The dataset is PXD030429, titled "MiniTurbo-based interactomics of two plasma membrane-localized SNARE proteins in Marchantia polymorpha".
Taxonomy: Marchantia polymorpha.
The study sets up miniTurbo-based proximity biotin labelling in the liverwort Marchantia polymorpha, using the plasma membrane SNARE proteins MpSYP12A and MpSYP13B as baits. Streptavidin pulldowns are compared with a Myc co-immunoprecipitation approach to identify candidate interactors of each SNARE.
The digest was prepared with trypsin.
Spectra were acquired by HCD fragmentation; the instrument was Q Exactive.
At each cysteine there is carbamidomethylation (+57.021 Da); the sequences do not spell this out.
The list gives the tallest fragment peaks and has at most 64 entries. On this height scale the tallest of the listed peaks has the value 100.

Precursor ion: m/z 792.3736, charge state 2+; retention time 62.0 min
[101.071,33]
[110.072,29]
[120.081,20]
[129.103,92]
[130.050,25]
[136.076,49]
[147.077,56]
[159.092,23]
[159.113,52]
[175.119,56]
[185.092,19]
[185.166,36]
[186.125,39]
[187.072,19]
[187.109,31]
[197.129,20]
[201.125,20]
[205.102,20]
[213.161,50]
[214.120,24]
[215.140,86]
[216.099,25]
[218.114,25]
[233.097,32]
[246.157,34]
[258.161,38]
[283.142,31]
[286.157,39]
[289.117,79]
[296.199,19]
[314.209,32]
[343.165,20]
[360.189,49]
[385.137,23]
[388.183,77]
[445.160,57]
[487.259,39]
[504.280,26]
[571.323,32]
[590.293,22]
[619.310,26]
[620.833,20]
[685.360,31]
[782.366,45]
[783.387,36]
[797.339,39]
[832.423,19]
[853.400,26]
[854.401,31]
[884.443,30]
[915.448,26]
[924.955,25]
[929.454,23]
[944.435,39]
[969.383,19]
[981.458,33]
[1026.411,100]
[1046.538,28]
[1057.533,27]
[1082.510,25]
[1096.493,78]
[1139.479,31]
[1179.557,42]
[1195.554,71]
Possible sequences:
1) VLTMIGGDGEDSYAR (near certain)
Formula: C66H106N18O25S; Bond coverage: 8 of 14; From protein: Uncharacterized protein (AXG93_1104s1080, A0A176WNP7); Organism: Marchantia polymorpha; Order not fixed by the main ion series: V1-L2, G7-D8, G9-Y13
Peak labels:
136.076	immonium Y
175.119	y1
185.166	a2
213.161	b2
246.157	y2
296.199	b3-H2O
314.209	b3
797.339	y7
969.383	y9
1026.411	y10
1139.479	y11
Likely co-fragmented peptide: SSNVVDQAYDTVER [z=2] - b3 289.117, b4 388.183, y4 504.280, y6 782.366, y7 853.400, y8 981.458, y9 1096.493, y10 1195.554